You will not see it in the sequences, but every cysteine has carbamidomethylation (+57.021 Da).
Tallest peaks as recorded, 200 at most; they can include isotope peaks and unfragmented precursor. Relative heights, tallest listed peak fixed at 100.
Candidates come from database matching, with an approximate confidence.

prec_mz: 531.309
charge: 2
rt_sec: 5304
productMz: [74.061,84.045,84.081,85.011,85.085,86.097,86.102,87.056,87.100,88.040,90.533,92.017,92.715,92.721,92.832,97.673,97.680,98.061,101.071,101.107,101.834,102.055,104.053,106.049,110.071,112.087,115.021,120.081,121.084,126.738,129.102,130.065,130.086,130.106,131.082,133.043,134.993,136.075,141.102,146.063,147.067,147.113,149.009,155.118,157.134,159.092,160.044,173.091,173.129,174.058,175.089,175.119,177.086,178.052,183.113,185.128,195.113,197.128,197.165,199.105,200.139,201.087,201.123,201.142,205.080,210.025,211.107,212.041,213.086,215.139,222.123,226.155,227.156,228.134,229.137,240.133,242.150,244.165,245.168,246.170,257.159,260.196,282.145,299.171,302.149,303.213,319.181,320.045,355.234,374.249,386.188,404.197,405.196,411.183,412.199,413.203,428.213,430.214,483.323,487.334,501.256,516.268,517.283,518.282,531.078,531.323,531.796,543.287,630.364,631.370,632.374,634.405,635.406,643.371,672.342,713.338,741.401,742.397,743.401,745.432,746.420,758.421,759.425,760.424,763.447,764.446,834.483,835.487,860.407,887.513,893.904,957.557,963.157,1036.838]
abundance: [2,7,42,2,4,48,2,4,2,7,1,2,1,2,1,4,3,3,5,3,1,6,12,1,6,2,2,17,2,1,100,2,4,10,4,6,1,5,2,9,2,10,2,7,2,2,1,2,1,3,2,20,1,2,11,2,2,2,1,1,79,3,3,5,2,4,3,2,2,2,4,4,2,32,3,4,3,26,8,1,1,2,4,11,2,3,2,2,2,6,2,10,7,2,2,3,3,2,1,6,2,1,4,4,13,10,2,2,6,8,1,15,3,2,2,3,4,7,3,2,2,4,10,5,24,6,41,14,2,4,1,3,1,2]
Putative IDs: {"NLAEFLAKR": "confident"}
Elemental formula: C48H80N14O13; Calculated monoisotopic mass: 1060.6029 Da; Share of listed intensity explained: 48%; Species: Leishmania tarentolae; Residues whose order the peaks leave open: N1-L2
Annotation: 84.045 is imm(E-H2O), 84.081 is imm(K-NH3), 85.085 is imm(K-NH3) iso1, 86.097 is imm(L/I), 87.056 is a1, 87.100 is imm(L/I) iso1, 101.107 is imm(K), 102.055 is imm(E), 112.087 is imm(R-NH3), 120.081 is imm(F), 121.084 is imm(F) iso1, 157.134 is int(LA-CO), 173.091 is int(AE-CO), 175.119 is y1, 185.128 is int(LA), 200.139 is a2, 201.087 is int(AE), 201.142 is a2 iso1, 211.107 is b2-NH3, 228.134 is b2, 229.137 is b2 iso1, 282.145 is b3-NH3, 299.171 is b3, 303.213 is y2, 374.249 is y3, 411.183 is b4-NH3, 428.213 is b4, 487.334 is y4, 634.405 is y5, 635.406 is y5 iso1, 741.401 is b7-H2O, 745.432 is y6-H2O, 746.420 is y6-NH3, 763.447 is y6, 764.446 is y6 iso1, 834.483 is y7, 835.487 is y7 iso1

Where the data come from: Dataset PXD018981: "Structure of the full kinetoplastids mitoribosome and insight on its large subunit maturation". Organisms in this study: Leishmania tarentolae and Trypanosoma cruzi cruzi. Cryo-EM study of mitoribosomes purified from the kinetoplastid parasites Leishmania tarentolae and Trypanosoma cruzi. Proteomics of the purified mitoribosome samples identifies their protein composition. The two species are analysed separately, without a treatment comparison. The digest was prepared with trypsin. The instrument was Q Exactive, and the fragmentation method was HCD.